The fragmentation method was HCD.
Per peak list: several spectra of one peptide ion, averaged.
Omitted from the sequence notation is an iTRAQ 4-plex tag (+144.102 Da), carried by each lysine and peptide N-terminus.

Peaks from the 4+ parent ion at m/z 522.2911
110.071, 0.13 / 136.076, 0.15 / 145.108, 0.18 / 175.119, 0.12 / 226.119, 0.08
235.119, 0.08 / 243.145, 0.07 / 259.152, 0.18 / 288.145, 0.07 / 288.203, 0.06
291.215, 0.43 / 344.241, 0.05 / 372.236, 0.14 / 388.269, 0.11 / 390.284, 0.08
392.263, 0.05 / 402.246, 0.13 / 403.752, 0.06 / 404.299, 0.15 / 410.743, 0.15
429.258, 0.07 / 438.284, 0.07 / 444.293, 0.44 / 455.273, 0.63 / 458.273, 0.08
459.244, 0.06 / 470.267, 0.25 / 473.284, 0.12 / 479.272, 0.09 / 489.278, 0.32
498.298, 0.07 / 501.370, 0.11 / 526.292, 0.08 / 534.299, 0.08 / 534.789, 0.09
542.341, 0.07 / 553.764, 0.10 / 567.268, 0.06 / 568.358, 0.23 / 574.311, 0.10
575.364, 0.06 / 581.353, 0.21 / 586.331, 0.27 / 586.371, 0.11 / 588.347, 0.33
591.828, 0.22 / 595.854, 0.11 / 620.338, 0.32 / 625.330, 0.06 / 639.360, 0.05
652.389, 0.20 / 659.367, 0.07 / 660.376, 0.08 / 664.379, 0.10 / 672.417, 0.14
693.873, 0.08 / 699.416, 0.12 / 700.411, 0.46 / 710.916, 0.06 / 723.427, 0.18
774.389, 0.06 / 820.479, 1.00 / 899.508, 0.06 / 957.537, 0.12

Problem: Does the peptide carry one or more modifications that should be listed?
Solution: No modification to report.

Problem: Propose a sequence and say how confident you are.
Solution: NITLNFGPQHPAAHGVLR
How sure: 99%
Lower-ranked matches: none found

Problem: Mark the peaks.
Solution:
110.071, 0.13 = imm H / 136.076, 0.15 = unassigned / 145.108, 0.18 = intact tag / 175.119, 0.12 = y1+ / 226.119, 0.08 = internal PQ
235.119, 0.08 = internal HP / 243.145, 0.07 = unassigned / 259.152, 0.18 = b1+ / 288.145, 0.07 = unassigned / 288.203, 0.06 = y2+
291.215, 0.43 = unassigned / 344.241, 0.05 = a2+ / 372.236, 0.14 = b2+ / 388.269, 0.11 = unassigned / 390.284, 0.08 = unassigned
392.263, 0.05 = unassigned / 402.246, 0.13 = unassigned / 403.752, 0.06 = unassigned / 404.299, 0.15 = unassigned / 410.743, 0.15 = y8++
429.258, 0.07 = unassigned / 438.284, 0.07 = unassigned / 444.293, 0.44 = y4+ / 455.273, 0.63 = b3-H2O+ / 458.273, 0.08 = unassigned
459.244, 0.06 = unassigned / 470.267, 0.25 = unassigned / 473.284, 0.12 = b3+ / 479.272, 0.09 = y9++ / 489.278, 0.32 = unassigned
498.298, 0.07 = unassigned / 501.370, 0.11 = unassigned / 526.292, 0.08 = unassigned / 534.299, 0.08 = unassigned / 534.789, 0.09 = y10-NH3++
542.341, 0.07 = unassigned / 553.764, 0.10 = unassigned / 567.268, 0.06 = unassigned / 568.358, 0.23 = b4-H2O+ / 574.311, 0.10 = unassigned
575.364, 0.06 = unassigned / 581.353, 0.21 = y5+ / 586.331, 0.27 = unassigned / 586.371, 0.11 = b4+ / 588.347, 0.33 = unassigned
591.828, 0.22 = y11++ / 595.854, 0.11 = unassigned / 620.338, 0.32 = y12++ / 625.330, 0.06 = b10-NH3++ / 639.360, 0.05 = unassigned
652.389, 0.20 = y6+ / 659.367, 0.07 = unassigned / 660.376, 0.08 = unassigned / 664.379, 0.10 = unassigned / 672.417, 0.14 = a5+
693.873, 0.08 = y13++ / 699.416, 0.12 = unassigned / 700.411, 0.46 = b5+ / 710.916, 0.06 = unassigned / 723.427, 0.18 = y7+
774.389, 0.06 = unassigned / 820.479, 1.00 = y8+ / 899.508, 0.06 = unassigned / 957.537, 0.12 = y9+

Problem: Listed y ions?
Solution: y1, y2, y4, y5, y6, y7, y8, y9, y11, y12 and y13.

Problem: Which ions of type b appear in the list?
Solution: b1, b2, b3, b4 and b5.